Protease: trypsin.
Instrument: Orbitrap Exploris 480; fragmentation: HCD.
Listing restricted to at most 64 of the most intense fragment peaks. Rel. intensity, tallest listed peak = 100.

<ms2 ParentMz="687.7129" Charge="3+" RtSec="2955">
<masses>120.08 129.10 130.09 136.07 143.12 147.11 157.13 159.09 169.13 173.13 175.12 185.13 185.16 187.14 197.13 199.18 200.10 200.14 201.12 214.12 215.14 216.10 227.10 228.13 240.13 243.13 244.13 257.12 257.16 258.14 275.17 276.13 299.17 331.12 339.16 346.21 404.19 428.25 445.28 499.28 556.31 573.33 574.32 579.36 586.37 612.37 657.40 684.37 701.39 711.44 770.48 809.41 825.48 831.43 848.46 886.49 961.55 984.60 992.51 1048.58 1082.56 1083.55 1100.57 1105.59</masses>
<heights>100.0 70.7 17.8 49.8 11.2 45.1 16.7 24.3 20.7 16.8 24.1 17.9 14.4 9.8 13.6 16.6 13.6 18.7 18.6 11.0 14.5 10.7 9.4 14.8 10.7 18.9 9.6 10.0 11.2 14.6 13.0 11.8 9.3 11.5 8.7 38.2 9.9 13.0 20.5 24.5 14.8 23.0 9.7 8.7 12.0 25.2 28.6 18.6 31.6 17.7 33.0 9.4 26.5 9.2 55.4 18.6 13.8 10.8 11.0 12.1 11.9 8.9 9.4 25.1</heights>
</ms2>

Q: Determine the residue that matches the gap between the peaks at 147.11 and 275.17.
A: Observed difference: 128.06. Matching residue: glutamine (Q). Residue mass: 128.06.

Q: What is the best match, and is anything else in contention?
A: ADKIAIVNMGSLFQQVAQK [almost certain]

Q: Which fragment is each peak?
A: y1 (147.11); y2 (275.17); y3 (346.21); y4 (445.28); y5 (573.33); y6 (701.39); y7 (848.46); y8 (961.55); y9 (1048.58); y10 (1105.59); b4 (428.25); b5 (499.28); b6 (612.37); b7 (711.44); b8 (825.48); b11 (1100.57); y1-H2O (129.10); y1-NH3 (130.09); y2-H2O (257.16); y2-NH3 (258.14); y5-NH3 (556.31); y6-NH3 (684.37); y7-NH3 (831.43); b11-H2O (1082.56); b11-NH3 (1083.55); int IA-CO (157.13); int SL-CO (173.13); int IA (185.13); int AQ (200.10); int QV-CO (200.14); int SL (201.12); int VN (214.12); int QV (228.13); int DK (244.13); int QQ (257.12); int FQ (276.13); int QVA (299.17); int FQQ (404.19); immonium F (120.08)